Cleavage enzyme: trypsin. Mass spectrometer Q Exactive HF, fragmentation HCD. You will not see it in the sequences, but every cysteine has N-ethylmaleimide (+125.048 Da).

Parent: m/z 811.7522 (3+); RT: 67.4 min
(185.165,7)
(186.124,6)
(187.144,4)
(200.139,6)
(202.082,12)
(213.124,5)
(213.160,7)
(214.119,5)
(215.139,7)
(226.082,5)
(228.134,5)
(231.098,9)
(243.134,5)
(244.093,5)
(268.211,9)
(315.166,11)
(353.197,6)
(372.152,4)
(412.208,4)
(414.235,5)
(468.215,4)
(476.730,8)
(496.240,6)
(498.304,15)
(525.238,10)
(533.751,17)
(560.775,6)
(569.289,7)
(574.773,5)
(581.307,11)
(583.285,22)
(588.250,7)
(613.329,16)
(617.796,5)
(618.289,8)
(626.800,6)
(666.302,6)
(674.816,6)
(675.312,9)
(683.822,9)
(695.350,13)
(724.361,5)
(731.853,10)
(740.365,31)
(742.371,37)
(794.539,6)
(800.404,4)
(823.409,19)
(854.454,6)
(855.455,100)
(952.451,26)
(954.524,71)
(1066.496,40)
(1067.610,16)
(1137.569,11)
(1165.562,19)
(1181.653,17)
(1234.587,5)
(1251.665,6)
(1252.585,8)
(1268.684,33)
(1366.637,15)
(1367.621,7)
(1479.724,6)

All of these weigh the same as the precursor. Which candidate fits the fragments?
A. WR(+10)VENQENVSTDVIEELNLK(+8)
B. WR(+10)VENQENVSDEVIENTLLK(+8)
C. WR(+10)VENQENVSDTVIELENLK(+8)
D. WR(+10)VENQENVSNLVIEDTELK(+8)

WR(+10)VENQENVSNLVIEDTELK(+8), choice D. Counting the matched b and y ions gives 16 for A, 17 for B, 17 for C and 26 for D.

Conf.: 99%
Assigned peaks: {"185.165": "internal LV-28", "186.124": "internal NV-28", "200.139": "internal NL-28", "202.082": "internal SN", "213.160": "internal LV", "214.119": "internal NV", "215.139": "internal IE-28", "226.082": "internal EN-18", "228.134": "internal NL", "231.098": "internal TE", "243.134": "internal IE", "244.093": "internal EN", "268.211": "y2", "315.166": "internal SNL", "353.197": "b2", "372.152": "internal ENQ", "412.208": "b6^2", "414.235": "internal VSNL", "468.215": "b7-17^2", "476.730": "b7^2", "498.304": "y4", "525.238": "b8-17^2", "533.751": "b8^2", "574.773": "b9-17^2", "581.307": "b4", "583.285": "b9^2", "613.329": "y5", "617.796": "b10-18^2", "618.289": "b10-17^2", "626.800": "b10^2", "674.816": "b11-18^2", "675.312": "b11-17^2", "683.822": "b11^2", "695.350": "b5", "724.361": "y6-18", "731.853": "b12-17^2", "740.365": "b12^2", "742.371": "y6", "823.409": "b6", "855.455": "y7", "952.451": "b7", "954.524": "y8", "1066.496": "b8", "1067.610": "y9", "1137.569": "a9", "1165.562": "b9", "1181.653": "y10", "1234.587": "b10-18", "1251.665": "y11-17", "1252.585": "b10", "1268.684": "y11", "1366.637": "b11", "1479.724": "b12"}